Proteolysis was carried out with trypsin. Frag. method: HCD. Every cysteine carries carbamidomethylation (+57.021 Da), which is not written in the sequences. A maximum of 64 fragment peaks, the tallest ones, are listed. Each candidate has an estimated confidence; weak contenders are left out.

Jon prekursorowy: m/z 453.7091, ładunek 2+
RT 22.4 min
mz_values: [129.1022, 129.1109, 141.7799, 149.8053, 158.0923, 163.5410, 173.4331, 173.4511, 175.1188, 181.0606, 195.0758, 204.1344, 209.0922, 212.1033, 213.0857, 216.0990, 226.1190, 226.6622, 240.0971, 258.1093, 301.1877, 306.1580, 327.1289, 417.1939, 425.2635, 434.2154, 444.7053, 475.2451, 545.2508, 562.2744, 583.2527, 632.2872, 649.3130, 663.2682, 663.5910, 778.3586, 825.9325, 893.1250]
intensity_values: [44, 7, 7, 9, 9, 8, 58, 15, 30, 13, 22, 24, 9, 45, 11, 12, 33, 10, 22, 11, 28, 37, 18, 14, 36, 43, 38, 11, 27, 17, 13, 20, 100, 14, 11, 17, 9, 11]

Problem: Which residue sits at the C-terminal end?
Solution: Arginine, symbol R.

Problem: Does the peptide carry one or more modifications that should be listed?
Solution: No reportable modification.

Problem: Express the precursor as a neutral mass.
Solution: 905.404 Da, where the mass equals 2 times (m/z − 1.00728).

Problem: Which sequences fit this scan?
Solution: {"QESQQMR": "99%"}

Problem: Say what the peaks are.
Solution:
- y1, 175.1188
- y2, 306.1580
- y3, 434.2154
- y4, 562.2744
- y5, 649.3130
- y6, 778.3586
- b2, 258.1093
- y1-NH3, 158.0923
- y3-NH3, 417.1939
- y4-NH3, 545.2508
- y5-NH3, 632.2872
- b2-H2O, 240.0971
- b3-H2O, 327.1289
- b5-H2O, 583.2527
- precursor-H2O²⁺, 444.7053
- int(SQ), 216.0990

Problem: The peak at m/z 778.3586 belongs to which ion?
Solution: That peak, m/z 778.3586, is y6: the last 6 residues (ESQQMR), charge 1+.